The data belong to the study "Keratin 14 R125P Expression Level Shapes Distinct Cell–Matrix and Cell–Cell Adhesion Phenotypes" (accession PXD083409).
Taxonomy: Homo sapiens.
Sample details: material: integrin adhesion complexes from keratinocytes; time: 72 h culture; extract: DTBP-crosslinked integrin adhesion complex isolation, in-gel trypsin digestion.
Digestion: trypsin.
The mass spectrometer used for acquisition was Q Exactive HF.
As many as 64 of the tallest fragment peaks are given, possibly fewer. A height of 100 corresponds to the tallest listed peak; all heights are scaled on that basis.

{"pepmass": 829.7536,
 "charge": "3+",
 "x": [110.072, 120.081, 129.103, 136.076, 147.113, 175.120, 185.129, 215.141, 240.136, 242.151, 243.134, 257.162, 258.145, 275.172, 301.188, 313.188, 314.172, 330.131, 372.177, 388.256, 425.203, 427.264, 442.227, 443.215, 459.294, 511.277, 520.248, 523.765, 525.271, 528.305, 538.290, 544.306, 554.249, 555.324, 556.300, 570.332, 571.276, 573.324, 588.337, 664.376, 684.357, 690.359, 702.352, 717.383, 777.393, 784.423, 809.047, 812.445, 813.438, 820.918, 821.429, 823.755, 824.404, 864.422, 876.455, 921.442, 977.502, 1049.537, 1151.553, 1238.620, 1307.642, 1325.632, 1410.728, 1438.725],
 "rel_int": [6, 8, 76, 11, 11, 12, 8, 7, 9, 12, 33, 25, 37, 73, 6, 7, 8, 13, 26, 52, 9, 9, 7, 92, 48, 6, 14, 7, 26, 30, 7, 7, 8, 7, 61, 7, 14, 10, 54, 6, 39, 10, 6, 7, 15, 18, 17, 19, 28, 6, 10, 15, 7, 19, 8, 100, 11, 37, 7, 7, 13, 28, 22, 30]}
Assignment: [+42.0106]-TTSIRQFTSSSSIKGSSGLGGGSSR [99%]
Molecular formula: C101H171N33O40 | Precursor mass error: +1.2 ppm | Bond coverage: 12 of 24 | Protein: Keratin, type I cytoskeletal 17 (KRT17, Q04695) | Residues: 2-26 | Species: Homo sapiens
Fragment annotation: immonium F = 120.081; y1 = 175.120; internal SGL-H2O = 240.136; internal SGL = 258.145; y6 = 520.248; b9-H2O++ = 523.765; y12++ = 525.271; y8 = 690.359; y9 = 777.393; p-H2O+++ = 823.755; y10 = 864.422; b7 = 876.455; y11 = 921.442; b8 = 977.502; y12 = 1049.537; b10 = 1151.553; b11 = 1238.620; b12-H2O = 1307.642; b12 = 1325.632; a13 = 1410.728; b13 = 1438.725